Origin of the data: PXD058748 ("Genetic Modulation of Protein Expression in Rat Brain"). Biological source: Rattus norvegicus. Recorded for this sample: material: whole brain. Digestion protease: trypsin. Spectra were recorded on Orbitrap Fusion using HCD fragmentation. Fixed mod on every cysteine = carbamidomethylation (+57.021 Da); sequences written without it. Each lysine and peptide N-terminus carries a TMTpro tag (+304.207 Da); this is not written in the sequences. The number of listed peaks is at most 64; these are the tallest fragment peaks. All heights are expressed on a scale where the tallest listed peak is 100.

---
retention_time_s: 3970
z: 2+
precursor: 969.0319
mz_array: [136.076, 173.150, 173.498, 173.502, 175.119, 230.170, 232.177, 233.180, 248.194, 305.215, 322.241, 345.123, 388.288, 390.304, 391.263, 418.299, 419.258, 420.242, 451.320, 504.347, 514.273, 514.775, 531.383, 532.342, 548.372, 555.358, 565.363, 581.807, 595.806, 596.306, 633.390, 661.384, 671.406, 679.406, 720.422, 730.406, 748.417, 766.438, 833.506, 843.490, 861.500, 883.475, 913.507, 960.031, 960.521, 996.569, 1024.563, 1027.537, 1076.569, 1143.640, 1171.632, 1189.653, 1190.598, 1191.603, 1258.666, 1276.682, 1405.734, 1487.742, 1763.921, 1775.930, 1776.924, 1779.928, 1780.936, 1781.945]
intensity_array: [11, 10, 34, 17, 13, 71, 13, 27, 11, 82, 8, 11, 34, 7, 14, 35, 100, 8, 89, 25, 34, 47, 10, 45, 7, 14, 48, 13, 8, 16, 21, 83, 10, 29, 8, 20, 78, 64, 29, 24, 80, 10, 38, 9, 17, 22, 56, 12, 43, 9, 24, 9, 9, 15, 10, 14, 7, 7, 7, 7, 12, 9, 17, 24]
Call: NLESLYFSNNK (0.99)
Calculated monoisotopic mass: 1936.0551 Da
Mass error: -3.0 ppm
Backbone bonds with an ion: 10 of 10
Protein: Volume-regulated anion channel subunit LRRC8D (Lrrc8d, Q5U308)
Position in protein: 707-717
Residues whose order the peaks leave open: none
Fragment assignments: 451.32 y1 +K; 565.36 y2 +N; 679.41 y3 +N; 766.44 y4 +S; 913.51 y5 +F; 1076.57 y6 +Y; 1189.65 y7 +L; 1276.68 y8 +S; 1405.73 y9 +E; 419.26 b1 +N; 532.34 b2 +L; 661.38 b3 +E; 748.42 b4 +S; 861.50 b5 +L; 1024.56 b6 +Y; 1171.63 b7 +F; 1258.67 b8 +S; 730.41 b4-H2O; 843.49 b5-H2O; 391.26 a1; 504.35 a2; 633.39 a3; 720.42 a4; 833.51 a5; 996.57 a6; 1143.64 a7; 960.03 precursor-H2O²⁺; 960.52 precursor-NH3²⁺; 136.08 Imm-Y; 305.22 tag ion